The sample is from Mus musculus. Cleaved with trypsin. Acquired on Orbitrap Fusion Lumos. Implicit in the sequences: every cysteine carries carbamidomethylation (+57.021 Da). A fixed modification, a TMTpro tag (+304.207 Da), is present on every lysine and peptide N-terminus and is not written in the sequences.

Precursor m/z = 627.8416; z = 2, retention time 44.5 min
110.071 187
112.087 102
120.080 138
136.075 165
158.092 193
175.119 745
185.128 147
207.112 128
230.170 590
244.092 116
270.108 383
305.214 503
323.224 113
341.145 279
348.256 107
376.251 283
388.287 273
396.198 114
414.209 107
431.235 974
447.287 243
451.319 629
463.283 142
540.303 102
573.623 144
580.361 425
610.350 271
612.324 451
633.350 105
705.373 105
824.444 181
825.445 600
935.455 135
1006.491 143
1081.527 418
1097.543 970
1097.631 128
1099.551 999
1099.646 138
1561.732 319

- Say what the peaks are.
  {"175.12": "y1 +R", "431.24": "y3 +QQ", "463.28": "b2 +GT", "610.35": "b3 +F", "824.44": "b5 +VD", "158.09": "y1-NH3", "414.21": "y3-NH3", "112.09": "imm(R-NH3)", "120.08": "imm(F)", "305.21": "tag ion"}

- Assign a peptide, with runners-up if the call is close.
  GTFVDQQR - highly likely

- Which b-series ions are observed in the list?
  b2, b3 and b5.

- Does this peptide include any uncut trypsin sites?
  Missed cleavages: none.

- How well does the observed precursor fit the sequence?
  That is an error of -0.2 ppm, since the calculated m/z is 627.8417.